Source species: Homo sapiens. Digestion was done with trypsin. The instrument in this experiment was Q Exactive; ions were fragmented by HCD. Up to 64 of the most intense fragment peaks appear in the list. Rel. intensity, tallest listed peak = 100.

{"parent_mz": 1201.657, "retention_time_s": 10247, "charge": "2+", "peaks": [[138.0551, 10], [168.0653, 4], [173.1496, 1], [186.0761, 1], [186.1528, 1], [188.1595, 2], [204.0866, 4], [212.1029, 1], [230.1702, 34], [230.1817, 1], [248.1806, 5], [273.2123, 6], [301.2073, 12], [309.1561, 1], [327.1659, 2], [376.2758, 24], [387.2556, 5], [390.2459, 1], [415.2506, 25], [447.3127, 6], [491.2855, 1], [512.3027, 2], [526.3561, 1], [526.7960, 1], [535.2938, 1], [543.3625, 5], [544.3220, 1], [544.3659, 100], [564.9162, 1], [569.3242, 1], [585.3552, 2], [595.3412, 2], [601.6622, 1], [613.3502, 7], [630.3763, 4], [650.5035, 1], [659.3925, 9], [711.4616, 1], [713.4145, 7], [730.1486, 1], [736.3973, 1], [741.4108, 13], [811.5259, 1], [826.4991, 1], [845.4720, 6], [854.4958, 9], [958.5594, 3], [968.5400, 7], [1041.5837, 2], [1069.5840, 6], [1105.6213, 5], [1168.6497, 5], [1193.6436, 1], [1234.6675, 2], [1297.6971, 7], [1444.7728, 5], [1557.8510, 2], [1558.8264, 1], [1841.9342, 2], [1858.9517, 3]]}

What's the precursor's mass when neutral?
2401.299 Da = 2 × (m/z − 1.00728).

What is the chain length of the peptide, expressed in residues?
Residue count: 17.

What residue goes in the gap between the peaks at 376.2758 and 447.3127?
gap=71.0369; residue=alanine (A); residue mass=71.0371

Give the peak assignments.
NP internal (212.1029) | tag ion (230.1702) | a1 (273.2123) | b1 (301.2073) | PTQ-H2O internal (309.1561) | PTQ internal (327.1659) | y1 (376.2758) | a2 (387.2556) | b2 (415.2506) | y2 (447.3127) | b3 (512.3027) | y3-H2O (526.3561) | y3 (544.3659) | a4 (585.3552) | b4-H2O (595.3412) | b4 (613.3502) | y4 (659.3925) | a5 (713.4145) | b5 (741.4108) | a6 (826.4991) | y5 (845.4720) | b6 (854.4958) | y6 (958.5594) | b7 (968.5400) | a8 (1041.5837) | b8 (1069.5840) | y7 (1105.6213) | b9 (1168.6497) | y8 (1234.6675) | b10 (1297.6971) | b11 (1444.7728) | b12 (1557.8510) | b14-NH3 (1841.9342) | b14 (1858.9517)

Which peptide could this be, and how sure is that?
(tmt)-ANPTQLNTVEFLWDPAK(tmt), high, 99%

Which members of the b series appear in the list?
b1, b2, b3, b4, b5, b6, b7, b8, b9, b10, b11, b12 and b14.

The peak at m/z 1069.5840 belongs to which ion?
The ion b8 accounts for m/z 1069.5840: the first 8 residues (ANPTQLNT), charge 1+.